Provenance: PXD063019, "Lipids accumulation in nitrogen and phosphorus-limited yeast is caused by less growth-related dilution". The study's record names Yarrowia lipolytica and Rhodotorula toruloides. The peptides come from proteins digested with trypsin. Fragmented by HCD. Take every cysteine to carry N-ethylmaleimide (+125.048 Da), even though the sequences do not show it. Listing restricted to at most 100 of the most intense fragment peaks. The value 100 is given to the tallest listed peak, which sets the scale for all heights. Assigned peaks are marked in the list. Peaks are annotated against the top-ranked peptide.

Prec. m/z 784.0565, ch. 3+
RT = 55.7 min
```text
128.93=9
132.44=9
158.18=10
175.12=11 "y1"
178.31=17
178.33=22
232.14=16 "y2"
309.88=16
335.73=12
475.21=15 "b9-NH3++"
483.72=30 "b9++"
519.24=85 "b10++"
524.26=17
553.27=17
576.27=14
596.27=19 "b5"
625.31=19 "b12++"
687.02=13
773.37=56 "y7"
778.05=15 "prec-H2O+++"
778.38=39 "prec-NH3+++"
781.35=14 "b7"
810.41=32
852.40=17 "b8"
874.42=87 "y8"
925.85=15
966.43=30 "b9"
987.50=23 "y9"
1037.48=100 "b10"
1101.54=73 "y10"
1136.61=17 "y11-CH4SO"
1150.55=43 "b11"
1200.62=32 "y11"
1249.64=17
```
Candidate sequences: {"LDTHENAANAIVNLTGTM[Oxidation]VHGR": "near certain, 99%"}
Precursor mass error: -0.8 ppm
Share of listed intensity explained: 77%
Precursor neutral mass: 2349.148 Da
Residues the ladder does not order: L1-E5, N6-A7, G16-H20